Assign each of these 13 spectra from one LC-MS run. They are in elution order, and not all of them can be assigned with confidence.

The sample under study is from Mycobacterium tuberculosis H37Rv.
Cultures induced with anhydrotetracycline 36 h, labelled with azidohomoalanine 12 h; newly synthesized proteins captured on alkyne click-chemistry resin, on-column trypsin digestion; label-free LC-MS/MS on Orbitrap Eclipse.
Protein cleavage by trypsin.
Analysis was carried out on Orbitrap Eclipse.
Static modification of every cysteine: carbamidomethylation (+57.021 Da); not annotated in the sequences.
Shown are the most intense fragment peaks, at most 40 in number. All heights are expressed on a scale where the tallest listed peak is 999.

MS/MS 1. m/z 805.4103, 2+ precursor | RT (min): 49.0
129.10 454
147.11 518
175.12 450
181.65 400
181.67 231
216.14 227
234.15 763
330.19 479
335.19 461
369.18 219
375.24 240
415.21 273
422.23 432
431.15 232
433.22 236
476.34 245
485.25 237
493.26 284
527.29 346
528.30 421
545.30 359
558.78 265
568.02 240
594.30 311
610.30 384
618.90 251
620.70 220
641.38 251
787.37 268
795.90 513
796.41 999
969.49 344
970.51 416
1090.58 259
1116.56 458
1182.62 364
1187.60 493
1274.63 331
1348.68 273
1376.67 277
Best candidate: AGNPNRPYVFASTSK isolated at M+1
Match confidence: 0.98
Runners-up: none
Theoretical neutral mass: 1607.8056 Da
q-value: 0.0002
Protein's organism: Mycobacterium tuberculosis
Explained peaks:
ion	m/z
y1	147.11
y2	234.15
y3	335.19
y4	422.23
y5	493.26
b6	610.30
b9	969.49
b9^2	485.25
b10	1116.56
b10^2	558.78
b11	1187.60
b11^2	594.30
b12	1274.63
y1-H2O	129.10
y2-H2O	216.14
parent-H2O^2	795.90
parent-NH3^2	796.41

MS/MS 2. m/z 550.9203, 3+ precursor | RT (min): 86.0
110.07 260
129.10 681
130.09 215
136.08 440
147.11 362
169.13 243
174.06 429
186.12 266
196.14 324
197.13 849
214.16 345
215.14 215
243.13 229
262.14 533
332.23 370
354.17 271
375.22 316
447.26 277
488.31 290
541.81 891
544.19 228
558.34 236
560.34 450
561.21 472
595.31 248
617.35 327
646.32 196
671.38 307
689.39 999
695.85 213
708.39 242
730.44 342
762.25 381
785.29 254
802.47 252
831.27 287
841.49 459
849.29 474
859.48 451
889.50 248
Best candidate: HM[Oxidation]GSDW[Dioxidation]SIEIDGKK
Match confidence: 0.90
Runners-up: none
Theoretical neutral mass: 1649.7355 Da
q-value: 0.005
Protein's organism: Mycobacterium tuberculosis
Explained peaks:
ion	m/z
y1	147.11
y3	332.23
y4	447.26
y5	560.34
y6	689.39
y7	802.47
y8	889.50
b5	544.19
b6	762.25
b7	849.29
y1-H2O	129.10
y1-NH3	130.09
y6-H2O	671.38
y11-H2O^2	646.32
b7-CH4SO	785.29
b7-H2O	831.27
imm(H)	110.07

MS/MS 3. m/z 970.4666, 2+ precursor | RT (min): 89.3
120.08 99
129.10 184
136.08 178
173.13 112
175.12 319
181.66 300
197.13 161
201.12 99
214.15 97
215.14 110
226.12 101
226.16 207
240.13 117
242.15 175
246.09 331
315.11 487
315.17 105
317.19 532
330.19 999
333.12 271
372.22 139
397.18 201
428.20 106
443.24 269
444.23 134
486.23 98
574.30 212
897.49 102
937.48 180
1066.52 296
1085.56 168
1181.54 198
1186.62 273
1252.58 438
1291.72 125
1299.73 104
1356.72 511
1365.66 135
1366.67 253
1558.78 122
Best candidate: MNSIQIADETYVAADAAR isolated at M+1
Match confidence: 0.99
Runners-up: none
Theoretical neutral mass: 1937.9153 Da
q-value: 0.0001
Protein's organism: Mycobacterium tuberculosis
Explained peaks:
ion	m/z
y1	175.12
y3	317.19
y6	574.30
y9	937.48
y10	1066.52
y11	1181.54
y12	1252.58
b2	246.09
b3	333.12
b12	1365.66
y5-NH3	486.23
b3-H2O	315.11
b4-H2O	428.20
int SI-CO	173.13
int SI	201.12
int IQ-CO	214.15
int IQ	242.15
int NSI	315.17
imm(Y)	136.08
b12 M+1	1366.67

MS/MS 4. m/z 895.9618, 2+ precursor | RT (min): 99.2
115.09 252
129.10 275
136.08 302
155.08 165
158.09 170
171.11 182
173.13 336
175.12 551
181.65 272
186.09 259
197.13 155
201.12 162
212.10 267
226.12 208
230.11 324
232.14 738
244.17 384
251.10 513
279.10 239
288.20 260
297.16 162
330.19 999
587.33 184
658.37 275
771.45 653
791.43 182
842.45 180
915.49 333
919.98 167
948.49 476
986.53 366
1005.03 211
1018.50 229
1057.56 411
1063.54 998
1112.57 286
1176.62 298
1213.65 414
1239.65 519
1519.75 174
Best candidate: DYIGQGVAAGAELVVDGR isolated at M+1
Match confidence: 0.90
Runners-up: none
Theoretical neutral mass: 1788.9006 Da
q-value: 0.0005
Protein's organism: Mycobacterium tuberculosis
Explained peaks:
ion	m/z
y1	175.12
y2	232.14
y9	915.49
y10	986.53
y11	1057.56
y13	1213.65
b2	279.10
y1-NH3	158.09
a2	251.10
imm(Y)	136.08

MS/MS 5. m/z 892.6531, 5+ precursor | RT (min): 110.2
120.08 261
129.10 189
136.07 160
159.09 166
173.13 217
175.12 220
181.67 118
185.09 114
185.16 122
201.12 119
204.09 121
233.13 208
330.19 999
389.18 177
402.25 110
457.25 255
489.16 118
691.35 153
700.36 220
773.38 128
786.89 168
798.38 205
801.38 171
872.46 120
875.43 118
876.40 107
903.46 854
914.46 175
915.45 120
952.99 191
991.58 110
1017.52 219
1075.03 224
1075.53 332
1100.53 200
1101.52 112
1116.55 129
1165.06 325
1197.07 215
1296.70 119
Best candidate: QTAVKPSYGLAEATLFVSTTPM[Oxidation]DEVPTVIHVDRDELNNQR isolated at M+1
Match confidence: 0.60
Runners-up: none
Explained peaks:
ion	m/z
y1	175.12
y6	773.38
y15^2	903.46
y16^2	952.99
y17^2	1017.52
y18^2	1075.03
y20^2	1197.07
y20^3	798.38
y20-CH4SO^2	1165.06
b9-H2O	914.46
b9-NH3	915.45
b14-H2O^2	700.36
int PM[Oxidation]DE	489.16
imm(F)	120.08
imm(Y)	136.07
y18^2 M+1	1075.53

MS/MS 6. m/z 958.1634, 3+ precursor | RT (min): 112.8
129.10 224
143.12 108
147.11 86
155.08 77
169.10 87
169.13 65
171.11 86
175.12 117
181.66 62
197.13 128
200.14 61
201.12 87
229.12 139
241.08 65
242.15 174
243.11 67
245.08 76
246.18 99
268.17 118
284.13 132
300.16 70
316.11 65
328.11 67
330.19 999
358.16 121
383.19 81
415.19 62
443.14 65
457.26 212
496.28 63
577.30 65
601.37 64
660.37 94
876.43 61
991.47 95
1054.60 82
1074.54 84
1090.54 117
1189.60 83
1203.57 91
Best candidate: TAVAAMVSDELVPGEIVVVDTDSGVLER isolated at M+1
Match confidence: 0.60
Runners-up: none
Explained peaks:
ion	m/z
y1	175.12
y6	660.37
y8	876.43
y9	991.47
y10	1090.54
y11	1189.60
b2-H2O	155.08

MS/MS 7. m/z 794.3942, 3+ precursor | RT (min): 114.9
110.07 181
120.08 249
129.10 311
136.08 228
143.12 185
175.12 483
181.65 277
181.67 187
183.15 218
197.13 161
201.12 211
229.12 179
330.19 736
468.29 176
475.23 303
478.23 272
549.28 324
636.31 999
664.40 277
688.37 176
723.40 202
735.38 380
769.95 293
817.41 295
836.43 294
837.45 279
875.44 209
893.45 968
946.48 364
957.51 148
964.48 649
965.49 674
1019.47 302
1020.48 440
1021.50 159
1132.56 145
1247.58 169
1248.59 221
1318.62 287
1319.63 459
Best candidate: KYDAPLESDIDAVAGTVSGW[Dioxidation]VR
Match confidence: 0.85
Runners-up: none
Theoretical neutral mass: 2380.1547 Da
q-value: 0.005
Protein's organism: Mycobacterium tuberculosis
Explained peaks:
ion	m/z
y1	175.12
y4	549.28
y5	636.31
y6	735.38
y7	836.43
y8	893.45
y9	964.48
b4	478.23
b6	688.37
b7	817.41
b9	1019.47
b10	1132.56
b11	1247.58
b12	1318.62
y3-NH3	475.23
y8-H2O	875.44
y9-H2O	946.48
int TV	201.12
int DI	229.12
imm(Y)	136.08
y9 M+1	965.49
b11 M+1	1248.59
b12 M+1	1319.63

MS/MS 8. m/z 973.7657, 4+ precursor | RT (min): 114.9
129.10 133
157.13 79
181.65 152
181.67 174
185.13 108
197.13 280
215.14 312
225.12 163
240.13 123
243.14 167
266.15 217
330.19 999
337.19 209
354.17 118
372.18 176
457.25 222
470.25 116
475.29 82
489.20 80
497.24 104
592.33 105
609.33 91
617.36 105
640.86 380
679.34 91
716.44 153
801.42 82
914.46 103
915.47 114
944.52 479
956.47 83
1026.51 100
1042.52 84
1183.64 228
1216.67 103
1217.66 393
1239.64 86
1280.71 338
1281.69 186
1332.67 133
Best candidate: ALSNAGLSAADIDGVIVTTNTHFLQTPPAAPMVAASLGAK isolated at M+1
Match confidence: 0.60
Runners-up: none
Explained peaks:
ion	m/z
y5	475.29
y7	617.36
y8	716.44
y10	944.52
y13	1183.64
y13^2	592.33
y14	1280.71
y14^2	640.86
b2	185.13
y1-H2O	129.10
b6-NH3	497.24
b7-H2O	609.33
a2	157.13
int PAA	240.13
int PPA	266.15
int PPAA	337.19
int PMVAA	470.25

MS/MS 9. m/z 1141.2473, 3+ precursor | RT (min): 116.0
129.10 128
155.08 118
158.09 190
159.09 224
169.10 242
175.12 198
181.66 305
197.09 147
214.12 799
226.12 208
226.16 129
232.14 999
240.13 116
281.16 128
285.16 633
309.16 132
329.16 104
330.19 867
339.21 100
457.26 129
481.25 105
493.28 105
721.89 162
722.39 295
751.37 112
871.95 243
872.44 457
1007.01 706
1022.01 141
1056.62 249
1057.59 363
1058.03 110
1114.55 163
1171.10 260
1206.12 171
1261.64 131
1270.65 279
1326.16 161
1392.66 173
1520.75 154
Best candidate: VNALGPAMQQALNAAIDNADRDDVGALVITGN[Deamidated]GR
Match confidence: 0.65
Runners-up: VNALGPAMQQALNAAIDN[Deamidated]ADRDDVGALVITGNGR (0.10)
Explained peaks (first sequence):
ion	m/z
y1	175.12
y2	232.14
y11	1057.59
y14^2	722.39
y17^2	872.44
y20^2	1022.01
y22^2	1114.55
y23^2	1171.10
y25^2	1270.65
b2	214.12
b3	285.16
y1-NH3	158.09
y3-H2O	329.16
y25-H2O^2	1261.64
y26-NH3^2	1326.16
b2-NH3	197.09
int GP	155.08
int PA	169.10
int GPA	226.12
int ALGP	339.21

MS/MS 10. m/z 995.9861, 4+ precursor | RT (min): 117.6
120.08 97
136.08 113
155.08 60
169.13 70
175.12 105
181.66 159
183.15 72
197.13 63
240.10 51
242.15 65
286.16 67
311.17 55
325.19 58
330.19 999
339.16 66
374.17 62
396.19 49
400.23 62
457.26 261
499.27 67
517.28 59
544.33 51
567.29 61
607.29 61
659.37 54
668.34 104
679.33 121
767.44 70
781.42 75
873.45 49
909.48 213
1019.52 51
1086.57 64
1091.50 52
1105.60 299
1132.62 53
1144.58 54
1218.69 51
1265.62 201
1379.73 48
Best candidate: GALQQVGIYADEPFESYFSGNTVQICPVGALTGTAYR isolated at M+1
Match confidence: 0.85
Runners-up: none
Theoretical neutral mass: 3978.9098 Da
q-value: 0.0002
Protein's organism: Mycobacterium tuberculosis
Explained peaks:
ion	m/z
y1	175.12
y5	567.29
y6	668.34
y7	781.42
y9	909.48
y11	1105.60
y12	1265.62
b3	242.15
b8	767.44
int PVGA	325.19
int EPF	374.17
imm(F)	120.08
imm(Y)	136.08

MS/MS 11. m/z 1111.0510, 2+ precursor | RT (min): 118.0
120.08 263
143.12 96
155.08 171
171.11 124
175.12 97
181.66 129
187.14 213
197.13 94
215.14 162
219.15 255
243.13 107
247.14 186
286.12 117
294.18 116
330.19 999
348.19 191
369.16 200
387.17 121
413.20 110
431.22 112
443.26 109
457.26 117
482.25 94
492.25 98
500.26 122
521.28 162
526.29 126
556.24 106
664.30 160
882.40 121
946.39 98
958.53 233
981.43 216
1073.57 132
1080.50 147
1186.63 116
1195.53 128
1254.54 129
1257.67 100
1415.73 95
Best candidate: LGLEPGMTLLDVGCGWGSVMK isolated at M+1
Match confidence: 0.90
Runners-up: none
Theoretical neutral mass: 2219.0789 Da
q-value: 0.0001
Protein's organism: Mycobacterium tuberculosis
Explained peaks:
ion	m/z
y5	521.28
y9	981.43
y10	1080.50
y11	1195.53
b2	171.11
a2	143.12

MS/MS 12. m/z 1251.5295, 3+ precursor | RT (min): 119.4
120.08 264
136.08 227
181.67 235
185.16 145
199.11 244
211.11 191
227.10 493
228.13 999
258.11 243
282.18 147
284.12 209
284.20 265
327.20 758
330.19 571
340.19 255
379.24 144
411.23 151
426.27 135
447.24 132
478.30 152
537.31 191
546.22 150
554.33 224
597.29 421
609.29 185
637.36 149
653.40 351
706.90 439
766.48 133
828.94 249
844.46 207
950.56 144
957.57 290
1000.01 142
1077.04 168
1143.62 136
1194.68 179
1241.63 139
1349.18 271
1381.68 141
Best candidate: YGMADSYDEQGNYIFPEGFDAETNEWLEGFEK isolated at M+1
Match confidence: 0.25
Runners-up: none
Explained peaks:
ion	m/z
y5	609.29
imm(F)	120.08
imm(Y)	136.08

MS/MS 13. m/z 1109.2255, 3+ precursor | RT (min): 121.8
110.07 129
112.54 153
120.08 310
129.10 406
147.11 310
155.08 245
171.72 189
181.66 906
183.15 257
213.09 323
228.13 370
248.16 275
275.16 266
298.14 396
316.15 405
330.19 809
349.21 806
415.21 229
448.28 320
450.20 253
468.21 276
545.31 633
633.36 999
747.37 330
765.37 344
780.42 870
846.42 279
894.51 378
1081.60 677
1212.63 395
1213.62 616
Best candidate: SDINPDGPTTLTVIADTGSGSIMSTIFGQVTTK isolated at M+1
Match confidence: 0.90
Runners-up: none
Theoretical neutral mass: 3323.6443 Da
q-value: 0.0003
Protein's organism: Mycobacterium tuberculosis
Explained peaks:
ion	m/z
y1	147.11
y2	248.16
y3	349.21
y4	448.28
y6	633.36
y7	780.42
y10	1081.60
y11	1212.63
b3	316.15
y1-H2O	129.10
b3-H2O	298.14
int GP	155.08
int PD	213.09
int IN	228.13
int PDGPT	468.21
imm(F)	120.08